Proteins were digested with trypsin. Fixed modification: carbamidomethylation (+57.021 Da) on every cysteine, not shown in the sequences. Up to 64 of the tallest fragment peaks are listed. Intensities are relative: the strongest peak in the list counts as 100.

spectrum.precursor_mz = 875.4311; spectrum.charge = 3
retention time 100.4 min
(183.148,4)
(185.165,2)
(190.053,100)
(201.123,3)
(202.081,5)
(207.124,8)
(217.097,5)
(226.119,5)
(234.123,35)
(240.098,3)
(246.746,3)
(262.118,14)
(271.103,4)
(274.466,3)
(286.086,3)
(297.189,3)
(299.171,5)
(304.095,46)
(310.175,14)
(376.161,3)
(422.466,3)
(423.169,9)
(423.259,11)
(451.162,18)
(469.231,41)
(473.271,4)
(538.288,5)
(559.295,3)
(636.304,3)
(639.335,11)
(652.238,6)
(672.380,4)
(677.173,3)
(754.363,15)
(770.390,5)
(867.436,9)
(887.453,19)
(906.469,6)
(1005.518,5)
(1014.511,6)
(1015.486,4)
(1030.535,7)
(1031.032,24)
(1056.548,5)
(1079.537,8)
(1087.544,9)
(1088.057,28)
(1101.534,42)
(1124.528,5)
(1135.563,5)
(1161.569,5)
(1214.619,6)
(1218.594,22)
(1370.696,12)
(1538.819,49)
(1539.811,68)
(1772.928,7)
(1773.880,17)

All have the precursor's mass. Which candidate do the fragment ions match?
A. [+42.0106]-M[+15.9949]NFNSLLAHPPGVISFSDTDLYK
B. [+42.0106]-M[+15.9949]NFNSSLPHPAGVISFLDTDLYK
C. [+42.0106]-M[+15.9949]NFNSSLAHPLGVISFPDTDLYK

B
b and y ions with a match: 12 for A, 18 for B and 15 for C.

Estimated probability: 0.99
Assigned peaks: [(190.053, "b1"), (201.123, "internal SL"), (202.081, "internal NS"), (226.119, "internal PAG"), (234.123, "internal NF-CO"), (240.098, "b2-CH4SO"), (262.118, "internal NF"), (286.086, "b2-H2O"), (304.095, "b2"), (310.175, "y2"), (376.161, "internal NFN"), (423.169, "a3"), (423.259, "y3"), (451.162, "b3"), (538.288, "y4"), (559.295, "internal PHPAGV"), (639.335, "y5"), (652.238, "b5"), (754.363, "y6"), (867.436, "y7"), (1014.511, "y8"), (1030.535, "y19^2"), (1087.544, "y20^2"), (1101.534, "y9"), (1214.619, "y10"), (1370.696, "y12"), (1538.819, "y14"), (1539.811, "y14 M+1"), (1772.928, "y16")]